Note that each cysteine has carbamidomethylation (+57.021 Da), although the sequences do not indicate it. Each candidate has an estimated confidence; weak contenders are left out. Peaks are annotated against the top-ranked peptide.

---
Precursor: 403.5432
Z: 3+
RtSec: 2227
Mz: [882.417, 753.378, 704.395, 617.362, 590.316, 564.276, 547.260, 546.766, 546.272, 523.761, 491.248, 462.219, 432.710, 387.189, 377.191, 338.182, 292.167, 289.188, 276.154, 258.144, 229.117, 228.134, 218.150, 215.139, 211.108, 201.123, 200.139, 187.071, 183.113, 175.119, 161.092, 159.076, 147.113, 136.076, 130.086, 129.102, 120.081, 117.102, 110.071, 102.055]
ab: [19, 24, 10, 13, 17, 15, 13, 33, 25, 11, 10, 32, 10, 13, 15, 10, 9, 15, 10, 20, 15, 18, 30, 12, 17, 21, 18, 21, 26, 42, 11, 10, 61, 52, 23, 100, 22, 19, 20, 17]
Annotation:
147.113 → y1
276.154 → y2
462.219 → y4
590.316 → y5
753.378 → y6
377.191 → y6++
882.417 → y7
491.248 → y8++
228.134 → b2
129.102 → y1-H2O
130.086 → y1-NH3
258.144 → y2-H2O
387.189 → y3-H2O
432.710 → y7-H2O++
546.272 → y9-H2O++
546.766 → y9-NH3++
211.108 → b2-NH3
200.139 → a2
159.076 → int(GE-CO)
187.071 → int(GE)
201.123 → int(VE-CO)
229.117 → int(VE)
292.167 → int(YK)
102.055 → imm. E
136.076 → imm. Y
Sequences that fit:
  VQVEYKGET(fo)K: 90%
PTMs: formylation on T9; Calculated monoisotopic mass: 1207.6085 Da; Explained intensity: 70%; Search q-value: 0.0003; From protein: Heat shock cognate 71 kDa protein (Hspa8, P63017); Position in protein: 103-112; Species: Mus musculus

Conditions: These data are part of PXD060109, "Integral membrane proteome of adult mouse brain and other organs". This sample is of Mus musculus origin. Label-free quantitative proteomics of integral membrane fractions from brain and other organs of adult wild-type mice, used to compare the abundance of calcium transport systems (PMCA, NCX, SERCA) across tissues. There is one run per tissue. Conditions of this sample: genotype: wild type; material: heart; extract: integral membrane fraction (carbonate-extracted); time: adult. Peptides were generated by digestion with trypsin.